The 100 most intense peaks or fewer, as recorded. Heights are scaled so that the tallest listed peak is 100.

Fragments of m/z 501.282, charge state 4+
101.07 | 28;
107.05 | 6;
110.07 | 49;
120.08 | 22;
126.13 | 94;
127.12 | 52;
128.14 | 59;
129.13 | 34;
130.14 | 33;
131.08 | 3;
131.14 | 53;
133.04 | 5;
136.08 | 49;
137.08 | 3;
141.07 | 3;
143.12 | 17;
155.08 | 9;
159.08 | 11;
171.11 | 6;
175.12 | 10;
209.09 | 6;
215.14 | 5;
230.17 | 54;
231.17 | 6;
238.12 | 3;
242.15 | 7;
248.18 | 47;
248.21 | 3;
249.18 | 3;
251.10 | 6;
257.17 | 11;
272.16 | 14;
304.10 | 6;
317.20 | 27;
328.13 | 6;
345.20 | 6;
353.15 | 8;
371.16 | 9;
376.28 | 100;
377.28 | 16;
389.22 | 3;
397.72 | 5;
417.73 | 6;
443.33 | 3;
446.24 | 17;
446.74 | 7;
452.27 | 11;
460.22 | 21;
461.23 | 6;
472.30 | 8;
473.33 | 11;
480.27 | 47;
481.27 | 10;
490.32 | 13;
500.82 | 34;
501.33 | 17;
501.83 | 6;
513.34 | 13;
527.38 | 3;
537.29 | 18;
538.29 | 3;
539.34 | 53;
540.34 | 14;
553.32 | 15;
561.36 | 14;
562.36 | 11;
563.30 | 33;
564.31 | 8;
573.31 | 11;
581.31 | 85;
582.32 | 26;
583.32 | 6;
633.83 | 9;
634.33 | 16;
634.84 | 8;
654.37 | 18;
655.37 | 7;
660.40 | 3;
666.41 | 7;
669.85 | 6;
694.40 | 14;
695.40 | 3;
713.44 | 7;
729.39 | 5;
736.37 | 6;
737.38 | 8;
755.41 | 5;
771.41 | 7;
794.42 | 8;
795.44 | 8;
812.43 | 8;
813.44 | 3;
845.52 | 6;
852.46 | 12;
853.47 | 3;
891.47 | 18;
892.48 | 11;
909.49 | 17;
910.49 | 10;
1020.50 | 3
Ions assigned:
101.07,immonium Q
126.13,tag reporter
127.12,tag reporter
128.14,tag reporter
129.13,tag reporter
130.14,tag reporter
131.08,internal TG-28
131.14,tag reporter
136.08,immonium Y
137.08,immonium Y M+1
141.07,internal TG-18
143.12,internal GL-28
155.08,internal PG
159.08,internal TG
171.11,internal GL
215.14,internal TI
230.17,intact tag
231.17,intact tag M+1
242.15,internal LQ
272.16,internal ITG
317.20,b1
371.16,internal PGTD
376.28,y1
377.28,y1 M+1
397.72,y5-18^2
446.24,y6-18^2
446.74,y6-18^2 M+1
452.27,a2
480.27,b2
481.27,b2 M+1
539.34,y2
540.34,y2 M+1
553.32,a3
563.30,b3-18
564.31,b3-18 M+1
581.31,b3
582.32,b3 M+1
583.32,b3 M+2
654.37,y3
655.37,y3 M+1
666.41,a4
694.40,b4
695.40,b4 M+1
755.41,y4
794.42,y5-18
812.43,y5
813.44,y5 M+1
852.46,b6
853.47,b6 M+1
891.47,y6-18
892.48,y6-18 M+1
909.49,y6
Ranking:
* (+229.16)-SYTITGLQPGTDYK(+229.16)	very likely, 90%
Modified residues: a TMT 6/10/11-plex tag on the N-terminus and a TMT 6/10/11-plex tag on K14
Chemical formula: C85[13C]8H146N18[15N]2O28
Explained intensity: 70%
Backbone bonds with an ion: 11 of 13
Source protein: Fibronectin (FN1, P02751)
Species: Homo sapiens
Observed mass: 2001.099 Da
Residues the ladder does not order: T5-G6, L7-Q8

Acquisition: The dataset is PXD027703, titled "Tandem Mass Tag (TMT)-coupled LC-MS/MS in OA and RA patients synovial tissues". The analysed material came from Homo sapiens. For digestion, trypsin was used. Acquired on Q Exactive with HCD.